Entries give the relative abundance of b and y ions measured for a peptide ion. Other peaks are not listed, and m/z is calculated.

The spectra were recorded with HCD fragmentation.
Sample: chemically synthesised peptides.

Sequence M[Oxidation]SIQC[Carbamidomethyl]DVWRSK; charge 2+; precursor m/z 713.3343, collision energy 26
147.113 5 y1
234.145 20 y2
235.075 54 b2
348.159 70 b3
390.246 36 y3
476.217 23 b4
539.759 18 y8^2+
576.325 47 y4
596.301 41 y9^2+
639.817 8 y10^2+
675.394 38 y5
751.275 26 b6
790.421 25 y6
950.451 73 y7
1078.510 100 y8
1191.594 23 y9

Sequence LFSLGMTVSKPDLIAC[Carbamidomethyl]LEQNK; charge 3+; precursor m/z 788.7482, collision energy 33
147.113 15 y1
261.156 100 y2
261.160 100 b2
348.192 57 b3
389.214 13 y3
518.257 27 y4
631.341 25 y5
649.338 3 b6
650.832 6 y11^2+
714.879 11 y12^2+
750.385 4 b7
758.395 17 y13^2+
791.372 31 y6
807.930 7 y14^2+
849.454 3 b8
858.453 18 y15^2+
862.409 52 y7
923.974 12 y16^2+
952.484 45 y17^2+
975.493 26 y8
1009.026 14 y18^2+
1052.542 42 y19^2+
1052.544 42 b19^2+
1088.577 18 y9
1126.077 6 y20^2+
1203.604 6 y10
1300.657 92 y11
1389.745 4 b13
1428.752 9 y12
1515.784 17 y13
1614.852 4 y14

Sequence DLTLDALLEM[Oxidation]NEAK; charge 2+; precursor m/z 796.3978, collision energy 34
147.113 10 y1
218.150 19 y2
229.118 94 b2
330.166 100 b3
347.193 7 y3
443.250 6 b4
461.235 27 y4
558.277 6 b5
608.271 30 y5
629.314 16 b6
682.342 2 y12^2+
737.313 51 y6
742.398 6 b7
850.398 62 y7
855.482 1 b8
963.482 28 y8
1034.519 28 y9
1149.546 42 y10
1245.603 1 b11
1262.630 13 y11
1363.677 5 y12

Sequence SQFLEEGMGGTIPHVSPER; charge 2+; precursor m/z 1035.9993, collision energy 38
175.119 18 y1
216.098 100 b2
363.166 54 b3
401.214 19 y3
476.250 3 b4
488.246 37 y4
587.315 14 y5
724.374 10 y6
821.426 98 y7
934.510 10 y8
1035.558 4 y9
1092.580 9 y10
1149.601 30 y11
1280.642 10 y12
1337.663 26 y13
1466.706 13 y14
1595.748 3 y15

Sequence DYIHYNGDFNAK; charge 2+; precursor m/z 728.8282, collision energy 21
147.113 8 y1
218.150 6 y2
279.098 20 b2
332.193 4 y3
392.182 6 b3
479.261 22 y4
529.241 32 b4
533.241 100 y9^2+
589.783 40 y10^2+
594.288 1 y5
620.257 3 b10^2+
651.310 9 y6
655.775 5 b11^2+
671.315 31 y11^2+
692.304 19 b5
765.353 28 y7
806.347 6 b6
863.368 2 b7
928.416 47 y8
978.395 20 b8
1065.475 29 y9
1125.464 5 b9
1178.559 3 y10
1239.506 5 b10
1310.544 9 b11

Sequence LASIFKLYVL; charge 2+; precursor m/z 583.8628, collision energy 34
132.102 56 y1
185.128 100 b2
231.170 30 y2
272.160 39 b3
385.245 5 b4
387.250 1 b7^2+
394.234 1 y3
507.318 3 y4
518.315 2 b9^2+
532.313 18 b5
635.413 15 y5
660.408 17 b6
773.492 25 b7
782.481 30 y6
895.565 4 y7
936.555 29 b8
982.597 14 y8
1035.624 7 b9
1053.634 4 y9

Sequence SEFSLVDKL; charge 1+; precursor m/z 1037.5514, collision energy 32
217.082 78 b2
260.197 65 y2
364.150 94 b3
375.224 64 y3
451.182 100 b4
474.292 65 y4
564.266 68 b5
587.376 24 y5
663.335 32 b6
674.408 25 y6
778.362 15 b7
821.477 25 y7
906.457 10 b8

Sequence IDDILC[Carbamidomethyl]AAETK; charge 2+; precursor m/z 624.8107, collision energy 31
147.113 44 y1
229.118 77 b2
248.160 15 y2
344.145 98 b3
377.203 8 y3
448.240 13 y4
457.229 29 b4
519.277 26 y5
570.313 11 b5
679.308 76 y6
792.392 100 y7
905.476 14 y8
1020.503 37 y9
1135.530 37 y10

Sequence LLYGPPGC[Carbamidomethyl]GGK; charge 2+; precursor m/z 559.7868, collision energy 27
147.113 2 y1
204.134 1 y2
227.175 48 b2
261.156 1 y3
336.660 43 y7^2+
365.171 4 y8^2+
390.239 5 b3
421.186 1 y4
446.703 33 y9^2+
447.260 6 b4
478.208 3 y5
503.245 4 y10^2+
544.313 1 b5
575.261 14 y6
641.366 1 b6
672.313 58 y7
729.335 72 y8
858.418 1 b8
892.398 100 y9
915.439 1 b9
1005.482 5 y10

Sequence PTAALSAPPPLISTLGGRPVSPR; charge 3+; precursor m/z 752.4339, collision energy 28
175.119 5 y1
199.108 12 b2
270.145 12 b3
341.182 33 b4
454.266 18 b5
541.298 7 b6
555.325 10 y5
612.335 9 b7
773.957 5 y15^2+
822.483 100 y16^2+
850.988 19 b18^2+
858.002 20 y17^2+
901.518 43 y18^2+
958.060 12 y19^2+
1029.097 10 y21^2+

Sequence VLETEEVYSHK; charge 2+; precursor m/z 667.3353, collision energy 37
147.113 14 y1
213.160 100 b2
284.172 80 y2
317.171 1 y5^2+
342.202 12 b3
371.204 84 y3
443.250 2 b4
446.214 1 y7^2+
496.738 5 y8^2+
534.267 77 y4
561.259 2 y9^2+
572.293 1 b5
617.801 2 y10^2+
633.336 41 y5
701.335 2 b6
762.378 34 y6
891.421 24 y7
992.468 53 y8
1121.511 45 y9
1234.595 9 y10

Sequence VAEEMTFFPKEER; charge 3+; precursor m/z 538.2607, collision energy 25
171.113 26 b2
175.119 2 y1
300.155 4 b3
304.162 3 y2
329.680 2 y5^2+
403.214 3 y6^2+
433.204 1 y3
527.272 11 y8^2+
592.792 15 y9^2+
657.313 30 y10^2+
658.352 18 y5
721.835 100 y11^2+
757.353 69 y12^2+
805.420 8 y6
952.489 4 y7
1053.536 4 y8

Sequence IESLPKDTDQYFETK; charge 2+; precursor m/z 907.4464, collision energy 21
243.134 8 b2
248.160 34 y2
330.166 20 b3
443.250 10 b4
524.271 7 y4
686.325 70 y11^2+
742.867 20 y12^2+
783.425 7 b7
786.383 100 y13^2+
815.393 38 y6
834.394 8 b14^2+
850.904 7 y14^2+
999.499 36 b9
1146.495 19 y9
1371.643 71 y11
1566.732 8 b13

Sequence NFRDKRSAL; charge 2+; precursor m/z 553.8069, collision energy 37
132.102 18 y1
203.139 4 y2
262.119 7 b2
409.225 18 b6^2+
418.220 15 b3
446.272 10 y4
452.741 6 b7^2+
488.260 26 b8^2+
496.785 9 y8^2+
533.247 100 b4
574.367 100 y5
661.342 10 b5
689.394 22 y6
975.512 4 b8